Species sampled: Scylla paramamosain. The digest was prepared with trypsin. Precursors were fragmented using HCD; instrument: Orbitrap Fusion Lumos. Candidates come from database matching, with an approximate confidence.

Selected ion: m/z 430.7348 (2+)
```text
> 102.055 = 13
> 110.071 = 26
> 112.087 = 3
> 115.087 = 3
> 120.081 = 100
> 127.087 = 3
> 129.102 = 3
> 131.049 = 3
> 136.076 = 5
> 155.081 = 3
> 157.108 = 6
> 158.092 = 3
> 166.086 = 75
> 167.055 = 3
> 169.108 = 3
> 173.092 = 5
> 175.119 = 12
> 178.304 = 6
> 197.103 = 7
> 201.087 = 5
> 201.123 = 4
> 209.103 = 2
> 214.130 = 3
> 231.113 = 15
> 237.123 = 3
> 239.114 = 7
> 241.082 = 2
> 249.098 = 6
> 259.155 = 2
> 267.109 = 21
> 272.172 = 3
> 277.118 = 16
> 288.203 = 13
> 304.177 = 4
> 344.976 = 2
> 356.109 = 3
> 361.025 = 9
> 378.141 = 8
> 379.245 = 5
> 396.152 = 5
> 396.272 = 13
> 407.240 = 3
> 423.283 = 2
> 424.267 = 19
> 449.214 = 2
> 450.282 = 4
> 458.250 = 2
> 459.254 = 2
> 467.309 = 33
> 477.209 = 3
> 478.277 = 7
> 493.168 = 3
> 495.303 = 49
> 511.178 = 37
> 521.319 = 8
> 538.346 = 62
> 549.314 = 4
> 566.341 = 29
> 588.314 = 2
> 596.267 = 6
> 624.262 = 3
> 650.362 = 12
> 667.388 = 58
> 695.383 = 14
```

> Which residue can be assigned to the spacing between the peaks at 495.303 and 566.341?
A gap of 71.038 fits alanine (A), residue mass 71.037.

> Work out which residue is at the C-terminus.
Phenylalanine, F.

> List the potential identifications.
RGPIAAEF (almost certain, 98%)

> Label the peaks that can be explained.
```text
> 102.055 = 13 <immonium E>
> 110.071 = 26 <unassigned>
> 112.087 = 3 <immonium R-NH3>
> 115.087 = 3 <unassigned>
> 120.081 = 100 <immonium F>
> 127.087 = 3 <internal-GP-CO>
> 129.102 = 3 <unassigned>
> 131.049 = 3 <unassigned>
> 136.076 = 5 <unassigned>
> 155.081 = 3 <internal-GP>
> 157.108 = 6 <unassigned>
> 158.092 = 3 <unassigned>
> 166.086 = 75 <y1+>
> 167.055 = 3 <unassigned>
> 169.108 = 3 <unassigned>
> 173.092 = 5 <internal-AE-CO>
> 175.119 = 12 <unassigned>
> 178.304 = 6 <unassigned>
> 197.103 = 7 <b2-NH3+>
> 201.087 = 5 <internal-AE>
> 201.123 = 4 <unassigned>
> 209.103 = 2 <unassigned>
> 214.130 = 3 <b2+>
> 231.113 = 15 <unassigned>
> 237.123 = 3 <unassigned>
> 239.114 = 7 <unassigned>
> 241.082 = 2 <unassigned>
> 249.098 = 6 <unassigned>
> 259.155 = 2 <unassigned>
> 267.109 = 21 <unassigned>
> 272.172 = 3 <unassigned>
> 277.118 = 16 <y2-H2O+>
> 288.203 = 13 <unassigned>
> 304.177 = 4 <unassigned>
> 344.976 = 2 <unassigned>
> 356.109 = 3 <unassigned>
> 361.025 = 9 <unassigned>
> 378.141 = 8 <unassigned>
> 379.245 = 5 <unassigned>
> 396.152 = 5 <unassigned>
> 396.272 = 13 <a4+>
> 407.240 = 3 <b4-NH3+>
> 423.283 = 2 <unassigned>
> 424.267 = 19 <b4+>
> 449.214 = 2 <unassigned>
> 450.282 = 4 <unassigned>
> 458.250 = 2 <unassigned>
> 459.254 = 2 <unassigned>
> 467.309 = 33 <a5+>
> 477.209 = 3 <unassigned>
> 478.277 = 7 <b5-NH3+>
> 493.168 = 3 <unassigned>
> 495.303 = 49 <b5+>
> 511.178 = 37 <unassigned>
> 521.319 = 8 <unassigned>
> 538.346 = 62 <a6+>
> 549.314 = 4 <b6-NH3+>
> 566.341 = 29 <b6+>
> 588.314 = 2 <unassigned>
> 596.267 = 6 <unassigned>
> 624.262 = 3 <unassigned>
> 650.362 = 12 <unassigned>
> 667.388 = 58 <a7+>
> 695.383 = 14 <b7+>
```

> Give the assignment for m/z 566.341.
The ion b6+ gives the peak at m/z 566.341; it corresponds to the first 6 residues (RGPIAA), charge 1+.

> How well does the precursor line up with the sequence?
-0.2 ppm, based on a calculated m/z of 430.7349.

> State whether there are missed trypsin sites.
1; cleavage was missed after R1.